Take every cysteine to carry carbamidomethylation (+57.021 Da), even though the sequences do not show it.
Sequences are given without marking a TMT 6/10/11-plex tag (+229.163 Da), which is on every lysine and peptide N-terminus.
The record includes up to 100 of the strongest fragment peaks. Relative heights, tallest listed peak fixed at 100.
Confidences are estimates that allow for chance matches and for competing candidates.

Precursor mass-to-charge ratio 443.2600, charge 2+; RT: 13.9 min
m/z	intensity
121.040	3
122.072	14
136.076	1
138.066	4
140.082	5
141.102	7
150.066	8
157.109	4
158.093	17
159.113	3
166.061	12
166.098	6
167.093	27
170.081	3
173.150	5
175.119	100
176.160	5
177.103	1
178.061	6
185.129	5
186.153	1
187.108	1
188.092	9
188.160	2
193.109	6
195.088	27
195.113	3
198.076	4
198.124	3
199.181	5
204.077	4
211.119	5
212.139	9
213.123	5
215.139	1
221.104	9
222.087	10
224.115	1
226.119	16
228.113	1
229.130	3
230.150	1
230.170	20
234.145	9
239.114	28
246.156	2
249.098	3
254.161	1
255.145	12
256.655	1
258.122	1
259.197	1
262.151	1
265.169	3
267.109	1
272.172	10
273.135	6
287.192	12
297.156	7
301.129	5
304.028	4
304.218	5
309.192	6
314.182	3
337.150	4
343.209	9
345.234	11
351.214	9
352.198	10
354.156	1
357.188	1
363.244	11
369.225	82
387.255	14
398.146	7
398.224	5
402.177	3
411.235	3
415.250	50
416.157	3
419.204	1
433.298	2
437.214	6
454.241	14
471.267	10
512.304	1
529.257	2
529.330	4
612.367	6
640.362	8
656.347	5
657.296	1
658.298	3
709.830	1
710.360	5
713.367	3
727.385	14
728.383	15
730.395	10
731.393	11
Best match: GQGAPAR (0.95)
Molecular formula: C34[13C]4H65N12[15N]O11
Monoisotopic mass: 884.5031 Da
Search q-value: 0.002
Source protein: Cilia- and flagella-associated protein 298 (Cfap298, Q8BL95)
Precursor neutral mass: 884.505 Da
Identified fragments: 157.109 is y1-18, 158.093 is y1-17, 175.119 is y1, 226.119 is int GAP, 229.130 is y2-17, 230.170 is whole tag, 246.156 is y2, 259.197 is a1, 287.192 is b1, 297.156 is int GAPA, 343.209 is y3, 387.255 is a2, 398.224 is b2-17, 415.250 is b2, 454.241 is y5-17, 471.267 is y5, 612.367 is a5, 640.362 is b5

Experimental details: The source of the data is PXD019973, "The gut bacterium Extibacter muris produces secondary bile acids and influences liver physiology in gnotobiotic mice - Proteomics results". Derived from Mus musculus. Conditions of this sample: material: liver. The proteins underwent trypsin digestion. The mass spectrometer was Q Exactive HF.